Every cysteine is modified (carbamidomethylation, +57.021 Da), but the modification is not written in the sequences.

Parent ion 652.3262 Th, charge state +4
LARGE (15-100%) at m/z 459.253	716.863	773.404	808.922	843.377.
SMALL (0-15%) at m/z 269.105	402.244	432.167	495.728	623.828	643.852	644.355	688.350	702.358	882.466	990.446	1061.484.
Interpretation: MHYPSLNFALGETIDMLRDQVR (confidence 90%)
Monoisotopic mass: 2605.2781 Da
Error: -0.9 ppm
Explained intensity: 97%
Bonds covered: 10 of 21
Source protein: Isovaleryl-CoA dehydrogenase, mitochondrial (ivd, Q88FM5)
Position in protein: 1-22
Organism: Pseudomonas putida
Fragment ions: {"b2": 269.105, "y3": 402.244, "b3": 432.167, "y7^2": 459.253, "b8^2": 495.728, "y10^2": 623.828, "y11^2": 688.350, "y12^2": 716.863, "y13^2": 773.404, "y14^2": 808.922, "b7": 843.377, "y15^2": 882.466, "b8": 990.446, "b9": 1061.484}

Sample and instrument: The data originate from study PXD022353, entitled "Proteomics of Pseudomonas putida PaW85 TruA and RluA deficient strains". Sample source (organism): Pseudomonas putida KT2440. Conditions of this sample: strain: PaW85 (KT2440 isogenic); material: whole cells; genotype: rluA deletion; medium: M9 glucose + casamino acids; time: mid-log phase. The digest was prepared with trypsin. Analysis was carried out on LTQ Orbitrap XL.